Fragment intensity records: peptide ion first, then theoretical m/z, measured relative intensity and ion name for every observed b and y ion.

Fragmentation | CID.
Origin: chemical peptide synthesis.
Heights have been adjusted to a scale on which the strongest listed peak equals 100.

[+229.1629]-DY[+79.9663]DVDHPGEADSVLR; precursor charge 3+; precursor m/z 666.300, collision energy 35
288.2030/2 y2,330.6874/1 y6++,345.1971/5 b1,387.2714/4 y3,
423.7194/2 y8++,472.2458/77 y9++,474.3035/41 y4,527.7076/36 b6++,
540.7753/22 y10++,576.2340/11 b7++,588.2268/12 b2,589.3304/13 y5,
598.2888/6 y11++,604.7448/11 b8++,647.8229/76 y12++,660.3675/14 y6,
669.2661/1 b9++,703.2538/46 b3,704.7846/16 b10++,705.3364/5 y13++,
762.2981/42 b11++,789.4101/12 y7,802.3221/18 b4,805.8141/3 b12++,
826.8513/4 y14++,846.4316/42 y8,855.3483/3 b13++,911.8903/12 b14++,
917.3491/69 b5,943.4843/100 y9,1054.4081/28 b6,1080.5432/1 y10

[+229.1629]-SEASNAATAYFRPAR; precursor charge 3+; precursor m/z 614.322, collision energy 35
175.1190/3 y1,317.2022/7 b1,323.6928/3 y5++,343.2088/28 y3,
405.2245/9 y6++,440.7430/6 y7++,446.2448/21 b2,491.2669/16 y8++,
499.3099/10 y4,517.2819/22 b3,526.7855/9 y9++,562.3040/19 y10++,
604.3140/24 b4,619.3254/3 y11++,646.3784/9 y5,662.8415/4 y12++,
698.3600/54 y13++,718.3569/46 b5,749.8781/34 b12++,762.8813/18 y14++,
789.3940/28 b6,798.4044/6 b13++,809.4417/9 y6,833.9230/100 b14++,
860.4312/18 b7,880.4788/7 y7,961.4788/4 b8,981.5265/6 y8,
1032.5159/6 b9,1195.5792/1 b10,1342.6477/1 b11

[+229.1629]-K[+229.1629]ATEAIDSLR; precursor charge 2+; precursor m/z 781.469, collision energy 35
288.2030/1 y2,302.1767/1 y5++,375.2350/56 y3,480.2999/11 b5++,
490.2620/4 y4,536.8420/9 b6++,587.4281/20 b1,594.3555/25 b7++,
603.3461/2 y5,637.8715/13 b8++,658.4652/8 b2,674.3832/28 y6,
694.4135/12 b9++,759.5129/42 b3,803.4258/4 y7,888.5555/20 b4,
904.4734/8 y8,959.5926/10 b5,975.5106/19 y9,1072.6766/9 b6,
1187.7036/100 b7,1274.7356/7 b8,1387.8197/14 b9

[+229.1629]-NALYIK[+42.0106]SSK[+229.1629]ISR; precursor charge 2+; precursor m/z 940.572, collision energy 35
344.2131/42 b1,375.2350/6 y3,415.2502/77 b2,487.7972/5 b6++,
528.3343/81 b3,531.3133/2 b7++,538.8349/3 y7++,574.8293/2 b8++,
595.3770/4 y8++,676.9086/17 y9++,691.3976/100 b4,732.4929/17 y4,
733.4506/12 y10++,753.4583/26 b9++,768.9692/27 y11++,804.4817/52 b5,
810.0002/25 b10++,819.5250/22 y5,853.5163/30 b11++,906.5570/51 y6,
974.5872/28 b6,1061.6193/16 b7,1076.6625/83 y7,1148.6512/4 b8,
1189.7466/74 y8,1352.8099/84 y9,1465.8939/25 y10,1505.9092/18 b9,
1536.9312/22 y11,1618.9933/11 b10,1706.0253/29 b11

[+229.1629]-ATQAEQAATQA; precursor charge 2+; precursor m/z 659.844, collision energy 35
218.1135/18 y2,301.2073/14 b1,319.1612/25 y3,390.1983/14 y4,
402.2550/7 b2,461.2354/14 y5,530.3136/29 b3,589.2940/29 y6,
601.3507/18 b4,718.3366/7 y7,730.3933/32 b5,789.3737/7 y8,
858.4518/46 b6,917.4323/7 y9,929.4890/43 b7,1000.5261/100 b8,
1101.5737/71 b9

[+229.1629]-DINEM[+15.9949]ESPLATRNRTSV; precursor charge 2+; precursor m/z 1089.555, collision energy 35
345.1971/3 b1,458.2812/2 b2,557.8200/1 y10++,572.3242/6 b3,
576.3100/6 y5,601.3360/3 y11++,701.3668/12 b4,732.4111/1 y6,
739.3750/2 y13++,801.9034/2 b12++,803.8963/3 y14++,833.4588/3 y7,
858.9249/3 b13++,860.9178/2 y15++,904.4959/9 y8,917.4598/100 y16++,
936.9754/2 b14++,977.4447/12 b6,1017.5800/2 y9,1031.0153/7 b16++,
1064.4768/1 b7,1114.6327/2 y10,1201.6648/22 y11,1330.7074/1 y12,
1477.7428/2 y13

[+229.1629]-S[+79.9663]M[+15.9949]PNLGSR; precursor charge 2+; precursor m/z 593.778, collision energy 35
175.1190/12 y1,262.1510/5 y2,273.6534/3 y5++,319.1725/17 y3,
322.1797/2 y6++,395.6974/5 y7++,397.1686/56 b1,432.2565/20 y4,
641.2567/8 b3,643.3522/100 y6,755.2997/10 b4,790.3876/65 y7,
868.3837/20 b5,925.4052/7 b6,1012.4372/11 b7

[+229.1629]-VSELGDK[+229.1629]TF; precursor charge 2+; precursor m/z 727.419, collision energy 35
329.2386/17 b1,416.2707/7 b2,545.3132/34 b3,594.3555/27 b7++,
624.3918/98 y3,644.8793/36 b8++,658.3973/16 b4,715.4188/5 b5,
739.4188/4 y4,796.4402/26 y5,830.4457/100 b6,909.5243/28 y6,
1038.5669/7 y7,1125.5989/42 y8

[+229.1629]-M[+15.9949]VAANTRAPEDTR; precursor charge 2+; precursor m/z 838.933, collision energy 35
276.1666/55 y2,391.1936/4 y3,617.2889/4 y5,650.8339/1 y12++,
688.3260/5 y6,701.3533/4 b11++,732.3912/5 b5,751.8772/2 b12++,
989.5400/3 b7,1060.5770/2 b8,1286.6725/6 b10,1401.6993/100 b11,
1502.7471/2 b12

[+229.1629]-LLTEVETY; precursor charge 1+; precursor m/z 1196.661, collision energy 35
343.2543/3 b1,456.3383/14 b2,557.3860/14 b3,686.4286/58 b4,
785.4970/62 b5,854.4142/2 y7,914.5396/100 b6,1015.5873/64 b7

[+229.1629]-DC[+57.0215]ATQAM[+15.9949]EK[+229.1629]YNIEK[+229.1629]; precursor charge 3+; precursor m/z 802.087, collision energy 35
345.1971/30 b1,376.2757/35 y1,505.3183/47 y2,576.2649/11 b3,
618.4024/21 y3,626.8869/100 y6++,677.3126/18 b4,691.4082/19 y7++,
732.4453/51 y4,755.3757/28 b9++,764.9259/16 y8++,805.3712/19 b5,
836.9074/23 b10++,864.4738/12 y10++,876.4083/21 b6,893.9288/40 b11++,
895.5087/44 y5,914.9976/19 y11++,950.5162/26 y12++,1014.9922/46 b13++,
1023.4437/19 b7,1030.5315/44 y13++,1152.4863/16 b8,1252.7666/5 y6

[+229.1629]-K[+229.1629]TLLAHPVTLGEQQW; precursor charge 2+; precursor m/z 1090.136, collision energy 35
587.4281/12 b1,597.7988/4 y10++,610.4000/3 b7++,647.2784/3 y5,
659.9342/17 b8++,688.4758/10 b2,689.8593/2 y12++,710.4580/7 b9++,
760.3624/6 y6,767.0001/10 b10++,795.5108/10 b11++,801.5599/14 b3,
860.0321/38 b12++,861.4101/12 y7,914.6439/37 b4,924.0614/49 b13++,
960.4785/2 y8,985.6810/71 b5,988.0907/95 b14++,1057.5312/61 y9,
1122.7400/100 b6,1194.5902/12 y10,1219.7927/3 b7,1265.6273/7 y11,
1318.8611/30 b8,1378.7114/3 y12,1419.9088/4 b9,1491.7954/2 y13,
1532.9928/7 b10,1590.0143/2 b11,1592.8431/4 y14,1719.0569/4 b12,
1847.1155/2 b13